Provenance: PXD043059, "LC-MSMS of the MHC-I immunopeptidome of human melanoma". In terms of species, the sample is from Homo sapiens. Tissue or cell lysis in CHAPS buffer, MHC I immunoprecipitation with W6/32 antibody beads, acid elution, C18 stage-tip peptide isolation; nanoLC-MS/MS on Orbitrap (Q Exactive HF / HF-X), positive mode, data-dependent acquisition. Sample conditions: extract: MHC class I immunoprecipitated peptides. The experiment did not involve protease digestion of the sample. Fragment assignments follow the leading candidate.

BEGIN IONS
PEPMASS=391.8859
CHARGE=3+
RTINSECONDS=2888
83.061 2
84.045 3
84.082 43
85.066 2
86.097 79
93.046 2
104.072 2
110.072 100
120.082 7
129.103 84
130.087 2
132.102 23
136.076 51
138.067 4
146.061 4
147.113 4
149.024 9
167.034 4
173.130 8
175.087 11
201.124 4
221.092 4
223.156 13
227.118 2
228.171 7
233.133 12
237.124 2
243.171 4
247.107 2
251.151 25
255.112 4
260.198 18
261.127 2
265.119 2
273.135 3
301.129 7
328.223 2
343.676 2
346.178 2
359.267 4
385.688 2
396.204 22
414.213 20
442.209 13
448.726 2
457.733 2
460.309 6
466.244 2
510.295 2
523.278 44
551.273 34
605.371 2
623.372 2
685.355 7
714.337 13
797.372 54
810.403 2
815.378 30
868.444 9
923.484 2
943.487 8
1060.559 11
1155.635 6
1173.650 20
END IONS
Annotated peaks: 84.08 imm(K-17) | 86.10 imm(L/I) | 110.07 imm(H) | 132.10 y1 | 136.08 imm(Y) | 173.13 int. TV-28 | 201.12 int. TV | 223.16 a2 | 228.17 int. VK | 237.12 int. YT-28 | 243.17 y2-17 | 247.11 int. YT-18 | 251.15 b2 | 260.20 y2 | 265.12 int. YT | 273.14 int. YH-28 | 301.13 int. YH | 359.27 y3 | 396.20 b3-18 | 414.21 b3 | 448.73 b7-18^2+ | 457.73 b7^2+ | 460.31 y4 | 523.28 a4 | 551.27 b4 | 605.37 y5-18 | 623.37 y5 | 714.34 b5 | 797.37 b6-18 | 815.38 b6 | 923.48 y7 | 1173.65 prec
Ranked matches:
1) HLYHYTVKL 99%
Intensity explained: 74% | Backbone bonds with an ion: 7 of 8 | Taxon: Homo sapiens | Neutral mass: 1172.636 Da